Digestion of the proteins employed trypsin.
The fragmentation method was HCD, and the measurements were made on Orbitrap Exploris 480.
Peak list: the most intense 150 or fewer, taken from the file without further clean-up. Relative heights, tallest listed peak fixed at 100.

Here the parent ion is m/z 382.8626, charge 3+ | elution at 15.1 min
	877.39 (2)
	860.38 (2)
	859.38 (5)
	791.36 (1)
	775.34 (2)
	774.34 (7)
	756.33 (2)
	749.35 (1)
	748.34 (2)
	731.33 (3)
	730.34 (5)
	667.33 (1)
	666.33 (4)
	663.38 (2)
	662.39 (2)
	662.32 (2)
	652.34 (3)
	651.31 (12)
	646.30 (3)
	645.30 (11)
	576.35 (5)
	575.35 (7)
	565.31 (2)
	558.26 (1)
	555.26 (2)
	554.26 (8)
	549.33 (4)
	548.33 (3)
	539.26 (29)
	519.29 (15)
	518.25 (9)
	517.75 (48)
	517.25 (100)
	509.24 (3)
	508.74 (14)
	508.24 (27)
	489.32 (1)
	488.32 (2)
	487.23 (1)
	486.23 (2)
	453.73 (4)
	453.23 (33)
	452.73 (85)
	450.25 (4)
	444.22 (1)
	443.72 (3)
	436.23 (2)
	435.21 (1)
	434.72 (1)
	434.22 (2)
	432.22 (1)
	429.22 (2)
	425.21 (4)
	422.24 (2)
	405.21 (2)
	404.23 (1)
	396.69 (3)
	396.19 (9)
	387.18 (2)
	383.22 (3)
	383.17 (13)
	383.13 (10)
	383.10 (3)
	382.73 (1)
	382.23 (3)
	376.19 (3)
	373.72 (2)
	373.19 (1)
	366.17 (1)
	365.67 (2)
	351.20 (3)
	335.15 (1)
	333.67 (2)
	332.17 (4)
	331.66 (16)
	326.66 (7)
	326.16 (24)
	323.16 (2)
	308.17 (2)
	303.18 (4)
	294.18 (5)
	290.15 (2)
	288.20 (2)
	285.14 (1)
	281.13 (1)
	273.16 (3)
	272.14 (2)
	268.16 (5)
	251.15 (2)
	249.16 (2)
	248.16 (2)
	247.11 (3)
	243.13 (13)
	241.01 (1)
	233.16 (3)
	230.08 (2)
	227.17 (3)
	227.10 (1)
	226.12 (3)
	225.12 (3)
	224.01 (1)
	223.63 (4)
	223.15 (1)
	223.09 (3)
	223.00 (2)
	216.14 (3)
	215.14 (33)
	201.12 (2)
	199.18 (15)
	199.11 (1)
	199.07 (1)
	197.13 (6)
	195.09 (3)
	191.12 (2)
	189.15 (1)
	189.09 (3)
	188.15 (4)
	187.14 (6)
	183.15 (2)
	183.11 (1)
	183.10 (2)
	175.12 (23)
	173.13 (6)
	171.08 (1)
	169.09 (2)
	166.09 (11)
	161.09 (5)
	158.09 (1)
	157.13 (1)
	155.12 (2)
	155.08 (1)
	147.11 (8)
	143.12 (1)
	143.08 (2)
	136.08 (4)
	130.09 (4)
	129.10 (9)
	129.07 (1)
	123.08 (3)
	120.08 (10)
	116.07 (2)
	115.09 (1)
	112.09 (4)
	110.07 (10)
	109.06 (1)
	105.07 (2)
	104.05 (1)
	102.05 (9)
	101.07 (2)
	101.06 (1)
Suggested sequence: IELESERDR
Certainty: 0.99
Elemental formula: C46H79N15O19
Theoretical neutral mass: 1145.5677 Da
Precursor error: -1.5 ppm
Intensity explained: 53%
Neutral mass: 1145.566 Da
Order not fixed by the main ion series: S5-E6
Marked peaks: 102.05 is imm E | 112.09 is imm R-17 | 158.09 is y1-17 | 175.12 is y1 | 215.14 is a2 | 216.14 is a2+i | 223.63 is y3^2 | 225.12 is b2-18 | 243.13 is b2 | 272.14 is y2-18 | 290.15 is y2 | 331.66 is y5^2 | 332.17 is y5^2+i | 373.19 is internal-SER | 387.18 is y6-18^2 | 396.19 is y6^2 | 396.69 is y6^2+i | 429.22 is b7^2 | 443.72 is y7-18^2 | 444.22 is y7-17^2 | 452.73 is y7^2 | 453.23 is y7^2+i | 453.73 is y7^2+2i | 508.24 is y8-18^2 | 508.74 is y8-18^2+i | 509.24 is y8-18^2+2i | 517.25 is y8^2 | 517.75 is y8^2+i | 518.25 is y8^2+2i | 558.26 is y4-17 | 645.30 is y5-17 | 646.30 is y5-17+i | 662.32 is y5 | 774.34 is y6-17 | 775.34 is y6-17+i | 791.36 is y6